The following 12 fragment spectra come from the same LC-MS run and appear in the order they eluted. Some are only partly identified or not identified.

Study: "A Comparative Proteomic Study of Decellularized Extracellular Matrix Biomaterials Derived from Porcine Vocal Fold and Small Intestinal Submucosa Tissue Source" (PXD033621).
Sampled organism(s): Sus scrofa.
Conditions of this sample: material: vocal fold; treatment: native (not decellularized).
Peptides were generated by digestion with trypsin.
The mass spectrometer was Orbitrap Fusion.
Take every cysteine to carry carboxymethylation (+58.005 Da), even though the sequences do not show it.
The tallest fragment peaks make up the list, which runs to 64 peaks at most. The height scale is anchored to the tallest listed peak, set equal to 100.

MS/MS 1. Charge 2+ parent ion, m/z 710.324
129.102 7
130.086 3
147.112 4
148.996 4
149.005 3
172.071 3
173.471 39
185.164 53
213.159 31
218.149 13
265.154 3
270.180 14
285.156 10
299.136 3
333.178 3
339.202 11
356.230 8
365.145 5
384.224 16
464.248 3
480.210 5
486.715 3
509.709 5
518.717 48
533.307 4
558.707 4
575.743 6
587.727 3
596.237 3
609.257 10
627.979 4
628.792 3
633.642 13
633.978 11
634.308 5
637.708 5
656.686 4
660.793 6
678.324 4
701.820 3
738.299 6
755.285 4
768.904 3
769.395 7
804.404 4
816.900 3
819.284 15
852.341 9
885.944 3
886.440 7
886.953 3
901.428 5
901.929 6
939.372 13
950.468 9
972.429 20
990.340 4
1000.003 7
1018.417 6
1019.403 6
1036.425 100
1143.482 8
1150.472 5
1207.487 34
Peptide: no reliable match

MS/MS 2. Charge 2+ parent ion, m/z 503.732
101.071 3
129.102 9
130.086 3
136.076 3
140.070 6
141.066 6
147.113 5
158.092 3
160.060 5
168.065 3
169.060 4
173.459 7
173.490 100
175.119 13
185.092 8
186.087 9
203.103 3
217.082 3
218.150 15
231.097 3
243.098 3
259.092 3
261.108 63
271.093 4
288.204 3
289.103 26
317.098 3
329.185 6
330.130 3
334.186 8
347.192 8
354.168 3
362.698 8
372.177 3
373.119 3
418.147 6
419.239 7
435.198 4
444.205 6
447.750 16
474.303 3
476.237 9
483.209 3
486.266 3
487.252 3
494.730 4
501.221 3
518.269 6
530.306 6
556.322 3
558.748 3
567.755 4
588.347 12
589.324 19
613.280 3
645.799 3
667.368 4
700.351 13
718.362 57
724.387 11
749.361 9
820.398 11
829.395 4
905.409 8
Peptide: unknown

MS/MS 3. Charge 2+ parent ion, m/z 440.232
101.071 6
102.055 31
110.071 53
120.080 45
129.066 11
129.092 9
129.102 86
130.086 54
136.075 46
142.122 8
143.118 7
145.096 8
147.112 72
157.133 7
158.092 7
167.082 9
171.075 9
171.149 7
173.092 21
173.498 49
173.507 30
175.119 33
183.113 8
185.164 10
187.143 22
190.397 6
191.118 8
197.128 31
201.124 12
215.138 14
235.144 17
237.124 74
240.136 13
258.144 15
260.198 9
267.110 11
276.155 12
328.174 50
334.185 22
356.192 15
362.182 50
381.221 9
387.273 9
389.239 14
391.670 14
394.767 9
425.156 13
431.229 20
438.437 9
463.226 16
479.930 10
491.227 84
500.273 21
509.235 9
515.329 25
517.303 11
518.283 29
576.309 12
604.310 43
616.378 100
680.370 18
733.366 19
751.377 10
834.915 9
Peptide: (-17.03)-QIHELEK
Reliability: more likely than not
Peak annotations: 147.112 y1+, 276.155 y2+, 389.239 y3+, 518.283 y4+, 328.174 y5++, 362.182 b3+, 491.227 b4+, 604.310 b5+, 129.102 y1-H2O+, 130.086 y1-NH3+, 258.144 y2-H2O+, 500.273 y4-H2O+, 197.128 a2+, 334.185 a3+, 431.229 precursor-H2O++, 509.235 HELE internal, 101.071 immonium Q, 102.055 immonium E, 110.071 immonium H

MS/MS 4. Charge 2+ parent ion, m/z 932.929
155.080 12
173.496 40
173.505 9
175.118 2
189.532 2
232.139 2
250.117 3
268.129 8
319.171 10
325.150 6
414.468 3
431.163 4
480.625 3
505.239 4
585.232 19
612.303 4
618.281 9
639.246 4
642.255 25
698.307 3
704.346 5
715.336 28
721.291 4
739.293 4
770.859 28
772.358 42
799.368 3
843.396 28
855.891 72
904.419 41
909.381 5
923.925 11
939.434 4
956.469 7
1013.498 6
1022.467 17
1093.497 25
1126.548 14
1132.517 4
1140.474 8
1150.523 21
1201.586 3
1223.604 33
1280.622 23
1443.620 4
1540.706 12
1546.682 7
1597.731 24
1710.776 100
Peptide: unassigned

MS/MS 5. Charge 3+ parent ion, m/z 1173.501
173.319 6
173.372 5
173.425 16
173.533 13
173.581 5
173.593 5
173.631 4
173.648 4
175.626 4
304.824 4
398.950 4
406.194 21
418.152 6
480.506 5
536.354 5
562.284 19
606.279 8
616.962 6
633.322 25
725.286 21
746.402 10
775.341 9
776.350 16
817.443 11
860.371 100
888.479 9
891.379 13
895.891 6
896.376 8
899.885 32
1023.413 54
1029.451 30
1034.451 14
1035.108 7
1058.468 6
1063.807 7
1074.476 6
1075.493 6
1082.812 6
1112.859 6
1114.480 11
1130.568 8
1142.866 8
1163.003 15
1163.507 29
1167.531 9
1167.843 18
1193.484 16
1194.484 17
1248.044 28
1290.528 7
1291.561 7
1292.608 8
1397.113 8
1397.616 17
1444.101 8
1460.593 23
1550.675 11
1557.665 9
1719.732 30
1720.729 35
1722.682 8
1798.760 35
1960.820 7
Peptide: unknown

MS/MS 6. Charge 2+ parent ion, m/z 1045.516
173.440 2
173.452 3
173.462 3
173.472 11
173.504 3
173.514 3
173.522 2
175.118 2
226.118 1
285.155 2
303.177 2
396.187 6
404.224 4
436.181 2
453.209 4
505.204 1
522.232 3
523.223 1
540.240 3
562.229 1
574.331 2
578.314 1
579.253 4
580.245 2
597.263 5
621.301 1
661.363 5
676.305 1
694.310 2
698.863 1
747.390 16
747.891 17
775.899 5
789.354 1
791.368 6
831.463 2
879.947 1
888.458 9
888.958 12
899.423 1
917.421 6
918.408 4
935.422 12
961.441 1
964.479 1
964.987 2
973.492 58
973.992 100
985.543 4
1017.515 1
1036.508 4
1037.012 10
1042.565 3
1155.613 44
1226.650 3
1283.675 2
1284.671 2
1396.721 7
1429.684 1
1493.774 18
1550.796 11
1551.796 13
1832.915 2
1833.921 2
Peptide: no reliable match

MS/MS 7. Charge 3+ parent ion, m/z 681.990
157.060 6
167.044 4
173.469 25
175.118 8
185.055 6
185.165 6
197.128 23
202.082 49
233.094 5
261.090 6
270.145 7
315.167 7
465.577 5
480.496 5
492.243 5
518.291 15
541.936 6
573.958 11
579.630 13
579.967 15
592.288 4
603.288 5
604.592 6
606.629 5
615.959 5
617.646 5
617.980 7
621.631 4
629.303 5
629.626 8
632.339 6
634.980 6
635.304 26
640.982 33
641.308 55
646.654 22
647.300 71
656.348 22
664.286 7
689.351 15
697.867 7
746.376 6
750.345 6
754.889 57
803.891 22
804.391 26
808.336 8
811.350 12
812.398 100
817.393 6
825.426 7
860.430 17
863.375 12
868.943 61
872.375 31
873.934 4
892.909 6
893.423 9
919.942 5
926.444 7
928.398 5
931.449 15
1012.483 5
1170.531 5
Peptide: unassigned

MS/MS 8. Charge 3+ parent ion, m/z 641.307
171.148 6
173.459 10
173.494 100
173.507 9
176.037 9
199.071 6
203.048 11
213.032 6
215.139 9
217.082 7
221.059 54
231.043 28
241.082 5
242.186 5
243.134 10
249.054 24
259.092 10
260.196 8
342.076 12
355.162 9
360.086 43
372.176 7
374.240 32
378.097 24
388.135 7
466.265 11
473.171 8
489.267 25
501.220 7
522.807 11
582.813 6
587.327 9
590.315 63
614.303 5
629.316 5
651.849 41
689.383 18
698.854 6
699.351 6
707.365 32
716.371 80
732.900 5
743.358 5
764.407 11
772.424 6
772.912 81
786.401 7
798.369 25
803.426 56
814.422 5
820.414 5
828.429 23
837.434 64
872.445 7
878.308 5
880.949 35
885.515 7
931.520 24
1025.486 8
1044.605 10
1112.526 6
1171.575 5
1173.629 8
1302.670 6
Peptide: unassigned

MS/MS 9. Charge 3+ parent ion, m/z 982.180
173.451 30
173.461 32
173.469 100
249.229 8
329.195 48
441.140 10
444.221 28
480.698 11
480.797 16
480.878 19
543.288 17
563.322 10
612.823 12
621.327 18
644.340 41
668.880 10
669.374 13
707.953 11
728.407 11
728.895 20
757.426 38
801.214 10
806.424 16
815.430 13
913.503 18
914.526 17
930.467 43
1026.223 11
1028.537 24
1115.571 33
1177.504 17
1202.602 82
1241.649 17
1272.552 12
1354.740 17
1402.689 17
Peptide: unidentified

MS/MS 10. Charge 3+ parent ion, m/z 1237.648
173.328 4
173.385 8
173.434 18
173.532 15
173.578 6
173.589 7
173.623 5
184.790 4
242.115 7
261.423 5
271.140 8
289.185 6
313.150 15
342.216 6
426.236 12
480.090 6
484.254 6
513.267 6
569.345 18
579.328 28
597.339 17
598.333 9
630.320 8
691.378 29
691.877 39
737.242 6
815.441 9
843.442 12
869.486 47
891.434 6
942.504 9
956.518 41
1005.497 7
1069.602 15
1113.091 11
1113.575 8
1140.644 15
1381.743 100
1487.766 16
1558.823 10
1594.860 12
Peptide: no peptide assigned

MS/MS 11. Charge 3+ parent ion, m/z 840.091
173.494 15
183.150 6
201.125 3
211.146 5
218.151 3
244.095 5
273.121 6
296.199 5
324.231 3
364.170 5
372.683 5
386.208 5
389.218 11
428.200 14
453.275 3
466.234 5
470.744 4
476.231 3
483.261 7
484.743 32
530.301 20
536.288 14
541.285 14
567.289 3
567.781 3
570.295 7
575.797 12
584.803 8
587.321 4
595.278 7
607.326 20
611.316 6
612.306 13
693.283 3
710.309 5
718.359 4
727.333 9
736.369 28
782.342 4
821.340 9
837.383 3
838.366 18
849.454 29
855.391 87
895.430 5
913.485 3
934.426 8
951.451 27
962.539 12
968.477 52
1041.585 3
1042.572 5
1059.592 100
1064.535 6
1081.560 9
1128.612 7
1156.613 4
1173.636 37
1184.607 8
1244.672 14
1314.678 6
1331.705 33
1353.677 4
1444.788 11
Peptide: unidentified

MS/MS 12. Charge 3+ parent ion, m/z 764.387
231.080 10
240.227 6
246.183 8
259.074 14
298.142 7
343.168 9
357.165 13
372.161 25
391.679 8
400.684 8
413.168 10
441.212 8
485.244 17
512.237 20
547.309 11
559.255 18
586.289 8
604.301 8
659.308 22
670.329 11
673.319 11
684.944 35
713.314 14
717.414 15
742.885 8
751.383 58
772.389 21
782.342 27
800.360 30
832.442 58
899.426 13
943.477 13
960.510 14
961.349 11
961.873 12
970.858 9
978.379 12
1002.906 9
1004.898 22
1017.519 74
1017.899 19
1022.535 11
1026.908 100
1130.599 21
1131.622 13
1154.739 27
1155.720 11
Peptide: unassigned